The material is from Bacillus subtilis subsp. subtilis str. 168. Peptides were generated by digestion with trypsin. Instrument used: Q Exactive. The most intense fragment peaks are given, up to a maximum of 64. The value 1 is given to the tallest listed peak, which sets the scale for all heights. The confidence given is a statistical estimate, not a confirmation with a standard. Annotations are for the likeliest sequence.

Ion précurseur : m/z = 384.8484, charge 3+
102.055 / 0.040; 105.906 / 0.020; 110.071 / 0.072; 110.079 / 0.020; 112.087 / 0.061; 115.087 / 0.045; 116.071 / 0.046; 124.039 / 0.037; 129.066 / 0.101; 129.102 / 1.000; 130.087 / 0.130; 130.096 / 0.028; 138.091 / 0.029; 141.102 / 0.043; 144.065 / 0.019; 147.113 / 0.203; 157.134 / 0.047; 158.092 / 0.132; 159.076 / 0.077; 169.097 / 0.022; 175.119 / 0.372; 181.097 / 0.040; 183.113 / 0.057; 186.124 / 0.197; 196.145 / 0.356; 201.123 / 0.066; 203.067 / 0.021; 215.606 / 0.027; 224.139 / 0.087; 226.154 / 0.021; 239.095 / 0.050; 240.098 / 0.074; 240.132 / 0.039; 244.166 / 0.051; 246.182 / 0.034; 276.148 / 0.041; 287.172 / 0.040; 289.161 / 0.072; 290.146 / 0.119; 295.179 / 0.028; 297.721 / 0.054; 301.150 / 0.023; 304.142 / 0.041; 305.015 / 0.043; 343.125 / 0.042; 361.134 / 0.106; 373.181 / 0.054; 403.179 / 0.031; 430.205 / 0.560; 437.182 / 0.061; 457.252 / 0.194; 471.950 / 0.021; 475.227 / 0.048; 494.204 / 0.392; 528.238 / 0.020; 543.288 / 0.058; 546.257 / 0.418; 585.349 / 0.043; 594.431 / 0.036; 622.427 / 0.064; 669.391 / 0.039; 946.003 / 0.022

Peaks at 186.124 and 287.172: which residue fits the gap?
Between the peaks lies a gap of 101.048, matching threonine (T), for which the residue mass is 101.048.

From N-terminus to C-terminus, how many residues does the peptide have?
11 residues long.

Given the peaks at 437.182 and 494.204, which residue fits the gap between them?
The difference is 57.022, which corresponds to glycine (G), residue mass 57.021.

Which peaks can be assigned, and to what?
175.119 = y1 | 290.146 = y2 | 437.182 = y3 | 494.204 = y4 | 186.124 = b2 | 287.172 = b3 | 546.257 = b6 | 158.092 = y1-NH3 | 373.181 = y3-CH4SO | 430.205 = y4-CH4SO | 239.095 = y4-NH3²⁺ | 543.288 = y5-CH4SO | 169.097 = b2-NH3 | 528.238 = b6-H2O | 361.134 = internal TGSD | 112.087 = immonium R-NH3

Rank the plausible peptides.
GKTGSDLGM[Oxidation]DR, secure, 99%

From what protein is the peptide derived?
Uridylate kinase (pyrH, O31749), residues 60 to 70.

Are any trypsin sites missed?
Yes, 1: after K2.